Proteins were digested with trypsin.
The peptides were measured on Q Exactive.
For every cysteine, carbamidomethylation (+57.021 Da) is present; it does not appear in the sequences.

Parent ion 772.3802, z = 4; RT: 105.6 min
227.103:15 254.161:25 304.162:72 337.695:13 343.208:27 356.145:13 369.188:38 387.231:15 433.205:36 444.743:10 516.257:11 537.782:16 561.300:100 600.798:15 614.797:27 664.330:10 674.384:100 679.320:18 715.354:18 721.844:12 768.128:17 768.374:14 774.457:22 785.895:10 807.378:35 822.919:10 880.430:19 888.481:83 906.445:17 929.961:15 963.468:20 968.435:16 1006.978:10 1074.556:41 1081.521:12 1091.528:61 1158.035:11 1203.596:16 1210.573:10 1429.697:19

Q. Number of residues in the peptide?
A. 25 residues long.

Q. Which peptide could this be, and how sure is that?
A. RPDFYQVGQHVDKSPEEWDVIKEER
Match confidence: confident, 99%

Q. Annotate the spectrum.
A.
- y2, 304.162
- y3, 433.205
- y4, 561.300
- y5, 674.384
- y5++, 337.695
- y6++, 387.231
- y7, 888.481
- y7++, 444.743
- y8, 1074.556
- y8++, 537.782
- y9, 1203.596
- y11, 1429.697
- y11++, 715.354
- y13++, 822.919
- y14++, 880.430
- y15++, 929.961
- b2, 254.161
- b3, 369.188
- b4, 516.257
- b5, 679.320
- b6, 807.378
- b7, 906.445
- b8, 963.468
- b9, 1091.528
- b10++, 614.797
- b11++, 664.330
- b12++, 721.844
- b13++, 785.895
- b17++, 1006.978
- b10-H2O, 1210.573
- precursor-NH3++++, 768.128
- PE internal, 227.103
- PEE internal, 356.145
- precursor-NH3++++ M+1, 768.374